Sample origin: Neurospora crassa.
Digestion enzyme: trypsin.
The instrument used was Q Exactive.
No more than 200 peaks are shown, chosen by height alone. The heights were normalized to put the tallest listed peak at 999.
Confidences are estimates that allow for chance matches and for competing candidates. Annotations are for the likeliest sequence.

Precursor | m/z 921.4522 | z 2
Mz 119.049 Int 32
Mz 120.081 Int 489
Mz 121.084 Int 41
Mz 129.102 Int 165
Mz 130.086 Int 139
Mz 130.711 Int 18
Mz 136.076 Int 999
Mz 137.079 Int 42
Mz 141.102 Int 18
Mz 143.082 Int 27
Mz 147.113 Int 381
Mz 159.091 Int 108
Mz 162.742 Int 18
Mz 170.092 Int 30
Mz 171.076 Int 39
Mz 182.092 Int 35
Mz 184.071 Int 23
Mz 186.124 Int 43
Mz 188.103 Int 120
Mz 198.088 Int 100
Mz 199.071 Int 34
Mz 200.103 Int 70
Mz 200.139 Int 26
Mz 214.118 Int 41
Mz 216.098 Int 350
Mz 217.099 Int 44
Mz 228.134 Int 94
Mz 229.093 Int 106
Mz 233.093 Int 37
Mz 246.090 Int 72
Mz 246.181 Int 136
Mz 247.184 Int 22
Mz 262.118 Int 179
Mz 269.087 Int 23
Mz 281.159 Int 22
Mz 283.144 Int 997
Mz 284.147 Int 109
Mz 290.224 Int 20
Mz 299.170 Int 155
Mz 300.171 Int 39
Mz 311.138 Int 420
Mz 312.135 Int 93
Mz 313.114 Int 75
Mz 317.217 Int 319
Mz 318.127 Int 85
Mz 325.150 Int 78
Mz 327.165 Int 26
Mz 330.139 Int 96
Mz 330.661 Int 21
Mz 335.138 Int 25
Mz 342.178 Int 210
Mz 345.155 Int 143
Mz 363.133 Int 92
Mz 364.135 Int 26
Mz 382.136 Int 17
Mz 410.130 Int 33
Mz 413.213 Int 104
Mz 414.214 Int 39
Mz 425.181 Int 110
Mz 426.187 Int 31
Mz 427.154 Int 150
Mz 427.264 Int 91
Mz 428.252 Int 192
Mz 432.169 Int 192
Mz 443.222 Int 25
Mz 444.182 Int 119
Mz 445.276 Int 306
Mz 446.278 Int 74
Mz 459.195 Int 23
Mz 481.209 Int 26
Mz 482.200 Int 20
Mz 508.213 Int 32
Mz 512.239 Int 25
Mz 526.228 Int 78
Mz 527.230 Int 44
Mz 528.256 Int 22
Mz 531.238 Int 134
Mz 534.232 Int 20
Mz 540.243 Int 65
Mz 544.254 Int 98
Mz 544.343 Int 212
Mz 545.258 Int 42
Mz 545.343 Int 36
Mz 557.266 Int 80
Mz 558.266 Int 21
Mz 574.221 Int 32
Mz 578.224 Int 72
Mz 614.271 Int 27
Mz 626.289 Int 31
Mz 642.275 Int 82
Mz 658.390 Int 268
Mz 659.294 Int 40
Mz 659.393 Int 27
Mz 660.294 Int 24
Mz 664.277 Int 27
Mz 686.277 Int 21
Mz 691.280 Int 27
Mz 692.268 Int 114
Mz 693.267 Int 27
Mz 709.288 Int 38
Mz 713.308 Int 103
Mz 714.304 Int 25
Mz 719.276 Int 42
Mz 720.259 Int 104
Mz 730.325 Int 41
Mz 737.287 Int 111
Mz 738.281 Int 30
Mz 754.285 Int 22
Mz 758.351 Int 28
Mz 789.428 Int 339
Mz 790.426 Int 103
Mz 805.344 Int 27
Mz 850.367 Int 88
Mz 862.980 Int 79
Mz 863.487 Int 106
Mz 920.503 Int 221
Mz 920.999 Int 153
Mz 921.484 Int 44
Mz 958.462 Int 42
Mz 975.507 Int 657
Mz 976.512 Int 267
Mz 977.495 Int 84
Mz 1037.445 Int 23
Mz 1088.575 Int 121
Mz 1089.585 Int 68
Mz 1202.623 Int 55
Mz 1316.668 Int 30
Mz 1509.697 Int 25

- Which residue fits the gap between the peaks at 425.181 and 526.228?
  The difference is 101.047, which corresponds to threonine (T), residue mass 101.048.

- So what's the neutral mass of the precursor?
  Evaluating 2 × (m/z − 1.00728) gives 1840.890 Da.

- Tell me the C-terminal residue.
  Lysine (K)

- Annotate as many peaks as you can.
  147.11 y1 +K
246.18 y2 +V
317.22 y3 +A
445.28 y4 +Q
544.34 y5 +V
658.39 y6 +N
789.43 y7 +M
975.51 y8 +W
1202.62 y10 +NI
1316.67 y11 +N
311.14 b2 +YF
425.18 b3 +N
526.23 b4 +T
129.10 y1-H2O
130.09 y1-NH3
427.26 y4-H2O
428.25 y4-NH3
508.21 b4-H2O
737.29 b6-NH3
850.37 b7-NH3
283.14 a2
186.12 int(NV-CO)
188.10 int(NT-CO)
198.09 int(NT-H2O)
200.10 int(QA)
200.14 int(NI-CO)
214.12 int(NV)
216.10 int(NT)
228.13 int(NI)
229.09 int(NN)
246.09 int(MN)
262.12 int(FN)
299.17 int(VQA)
300.17 int(IW)
318.13 int(WM)
330.14 int(NTN)
342.18 int(NNI)
413.21 int(NVQA)
414.21 int(NIW)
432.17 int(WMN)
443.22 int(TNNI)
444.18 int(NTNN)
528.26 int(NNIW)
531.24 int(WMNV)
120.08 F immonium
136.08 Y immonium
159.09 W immonium
121.08 F immonium iso1
137.08 Y immonium iso1
217.10 int(NT) iso1
247.18 y2 iso1
284.15 a2 iso1
426.19 b3 iso1
446.28 y4 iso1
527.23 b4 iso1
545.34 y5 iso1
659.39 y6 iso1
790.43 y7 iso1
976.51 y8 iso1

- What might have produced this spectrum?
  YFNTNNIWMNVQAVK
How sure: 99%

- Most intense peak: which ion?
  m/z 136.076 is labelled Y immonium, which refers to the immonium ion of tyrosine.

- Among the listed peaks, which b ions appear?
  b2, b3 and b4.